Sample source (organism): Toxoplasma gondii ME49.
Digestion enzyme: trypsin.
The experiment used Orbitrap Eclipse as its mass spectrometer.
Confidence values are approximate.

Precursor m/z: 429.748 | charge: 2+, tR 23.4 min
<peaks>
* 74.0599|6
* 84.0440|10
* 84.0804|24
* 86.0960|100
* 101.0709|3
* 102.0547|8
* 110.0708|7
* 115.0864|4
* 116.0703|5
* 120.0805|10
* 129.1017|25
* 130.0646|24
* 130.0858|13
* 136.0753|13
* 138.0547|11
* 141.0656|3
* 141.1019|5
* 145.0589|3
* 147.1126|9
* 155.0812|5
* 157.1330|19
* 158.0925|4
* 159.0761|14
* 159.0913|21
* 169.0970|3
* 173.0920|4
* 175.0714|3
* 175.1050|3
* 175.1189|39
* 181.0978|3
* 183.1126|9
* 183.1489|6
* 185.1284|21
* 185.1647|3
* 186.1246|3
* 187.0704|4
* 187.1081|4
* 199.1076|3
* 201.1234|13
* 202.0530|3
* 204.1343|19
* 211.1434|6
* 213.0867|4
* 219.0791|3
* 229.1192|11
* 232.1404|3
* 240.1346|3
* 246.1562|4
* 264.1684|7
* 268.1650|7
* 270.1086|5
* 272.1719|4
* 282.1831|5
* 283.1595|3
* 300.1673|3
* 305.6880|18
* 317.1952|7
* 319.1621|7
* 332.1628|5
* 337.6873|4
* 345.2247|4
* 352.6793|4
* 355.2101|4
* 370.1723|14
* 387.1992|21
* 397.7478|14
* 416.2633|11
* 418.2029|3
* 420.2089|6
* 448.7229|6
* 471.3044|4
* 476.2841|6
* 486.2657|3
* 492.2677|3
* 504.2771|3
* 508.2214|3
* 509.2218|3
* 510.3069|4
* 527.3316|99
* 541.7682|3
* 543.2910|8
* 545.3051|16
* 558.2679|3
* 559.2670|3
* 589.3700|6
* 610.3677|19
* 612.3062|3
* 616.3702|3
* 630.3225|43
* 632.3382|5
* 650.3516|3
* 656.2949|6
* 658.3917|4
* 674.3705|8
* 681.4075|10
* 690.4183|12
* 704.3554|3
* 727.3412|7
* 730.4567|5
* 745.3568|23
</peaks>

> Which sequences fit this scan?
LAM[+15.9949]PLAAR, confident, 99%

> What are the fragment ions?
86.0960 Imm-L/I; 527.3316 y5; 175.1189 y1; 185.1284 b2; 610.3677 y6-CH4SO; 157.1330 a2; 305.6880 y6-CH4SO++; 397.7478 precursor-CH4SO++; 681.4075 y7-CH4SO; 674.3705 y6; 317.1952 y3; 268.1650 b3-CH4SO; 264.1684 y5++; 332.1628 b3; 282.1831 PLA internal; 337.6873 y6++; 158.0925 y1-NH3; 510.3069 y5-NH3; 246.1562 y2; 300.1673 y3-NH3
Another precursor seems to contribute: EALEAAVR, 2+, precursor 429.74. Ions: 345.2247 y3; 416.2633 y4; 545.3051 y5; 658.3917 y6